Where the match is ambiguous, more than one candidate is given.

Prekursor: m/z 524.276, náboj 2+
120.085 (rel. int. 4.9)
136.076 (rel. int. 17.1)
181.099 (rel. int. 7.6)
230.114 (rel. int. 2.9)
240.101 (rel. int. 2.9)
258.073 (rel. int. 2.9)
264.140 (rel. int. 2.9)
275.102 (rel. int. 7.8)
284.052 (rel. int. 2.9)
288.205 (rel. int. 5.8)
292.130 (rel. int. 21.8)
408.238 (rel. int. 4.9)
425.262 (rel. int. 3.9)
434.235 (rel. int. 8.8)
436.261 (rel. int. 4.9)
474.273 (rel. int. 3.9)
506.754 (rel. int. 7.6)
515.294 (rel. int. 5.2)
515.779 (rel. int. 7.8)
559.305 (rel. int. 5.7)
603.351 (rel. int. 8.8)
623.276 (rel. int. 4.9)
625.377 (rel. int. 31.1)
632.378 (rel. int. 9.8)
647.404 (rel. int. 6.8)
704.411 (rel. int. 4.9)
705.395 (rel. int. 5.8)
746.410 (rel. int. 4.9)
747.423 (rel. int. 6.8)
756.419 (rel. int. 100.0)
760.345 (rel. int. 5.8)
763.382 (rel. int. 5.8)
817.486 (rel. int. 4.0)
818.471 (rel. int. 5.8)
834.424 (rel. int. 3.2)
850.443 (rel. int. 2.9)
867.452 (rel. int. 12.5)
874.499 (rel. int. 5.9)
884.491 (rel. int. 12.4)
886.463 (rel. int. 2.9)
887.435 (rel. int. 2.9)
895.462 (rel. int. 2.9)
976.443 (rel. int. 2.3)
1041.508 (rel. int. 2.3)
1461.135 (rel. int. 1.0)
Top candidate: YQMSIHLR - 99%
PTMs: none; Chemical formula: C46H74N14O12S; Calculated monoisotopic mass: 1046.5331 Da; Bond coverage: 5 of 7; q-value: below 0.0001; Precursor neutral mass: 1046.537 Da; Order taken from the database: S4-I5, L7-R8
Fragment assignments: immonium Y at 136.076; b2-NH3 at 275.102; y2 at 288.205; b2 at 292.130; y3-NH3 at 408.238; y3 at 425.262; y7-NH3++ at 434.235; y5 at 625.377; y6 at 756.419; b6 at 760.345; y7-NH3 at 867.452; y7 at 884.491

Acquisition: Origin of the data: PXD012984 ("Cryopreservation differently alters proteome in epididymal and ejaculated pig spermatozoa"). The sample was sourced from Sus scrofa domesticus. Sample conditions: material: spermatozoa. Protein cleavage by trypsin. Acquired on TripleTOF 5600.